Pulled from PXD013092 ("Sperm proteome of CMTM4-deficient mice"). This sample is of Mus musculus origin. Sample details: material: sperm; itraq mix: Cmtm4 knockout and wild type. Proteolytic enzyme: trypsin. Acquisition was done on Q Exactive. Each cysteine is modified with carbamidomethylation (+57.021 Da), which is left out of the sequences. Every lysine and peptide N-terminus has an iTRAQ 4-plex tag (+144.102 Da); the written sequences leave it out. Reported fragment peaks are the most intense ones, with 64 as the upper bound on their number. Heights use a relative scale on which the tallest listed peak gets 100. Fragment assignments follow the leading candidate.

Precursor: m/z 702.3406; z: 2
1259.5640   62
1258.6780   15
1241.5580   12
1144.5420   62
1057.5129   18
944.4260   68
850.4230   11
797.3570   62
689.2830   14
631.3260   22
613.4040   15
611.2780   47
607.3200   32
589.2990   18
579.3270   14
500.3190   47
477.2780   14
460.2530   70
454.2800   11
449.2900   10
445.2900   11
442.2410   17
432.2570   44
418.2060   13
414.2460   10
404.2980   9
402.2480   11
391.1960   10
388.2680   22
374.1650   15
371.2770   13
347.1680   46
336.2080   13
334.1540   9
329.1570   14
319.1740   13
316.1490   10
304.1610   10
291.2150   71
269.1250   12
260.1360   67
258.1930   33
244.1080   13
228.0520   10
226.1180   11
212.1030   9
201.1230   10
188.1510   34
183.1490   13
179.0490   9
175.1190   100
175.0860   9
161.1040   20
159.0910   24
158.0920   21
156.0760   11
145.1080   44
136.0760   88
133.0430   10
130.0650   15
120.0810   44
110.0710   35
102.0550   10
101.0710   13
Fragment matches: 175.12 [y(1) +R]; 304.16 [y(2) +E]; 391.20 [y(3) +S]; 611.28 [y(5) +GY]; 797.36 [y(6) +W]; 944.43 [y(7) +F]; 1057.51 [y(8) +L]; 1144.54 [y(9) +S]; 260.14 [b(1) +D]; 347.17 [b(2) +S]; 460.25 [b(3) +L]; 607.32 [b(4) +F]; 850.42 [b(6) +WG]; 158.09 [y(1)-NH3]; 374.17 [y(3)-NH3]; 329.16 [b(2)-H2O]; 442.24 [b(3)-H2O]; 319.17 [a(2)]; 432.26 [a(3)]; 579.33 [a(4)]; 201.12 [int. SL]; 244.11 [int. WG]; 334.15 [int. FW]; 102.06 [immonium E]; 120.08 [immonium F]; 136.08 [immonium Y]; 159.09 [immonium W]; 145.11 [whole tag]
ID: DSLFWGYSER (prob. 99%)
Modifications: only the fixed ones; Elemental formula: C62[13C]3H90N15[15N]O19; Monoisotopic mass: 1402.6639 Da; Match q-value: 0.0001; Source protein: Sperm-associated microtubule inner protein 10 (Spmip10, Q9D9I1); Location: 86-95; Taxon: Mus musculus; Precursor neutral mass: 1402.667 Da; Specificity: one end was not made by the enzyme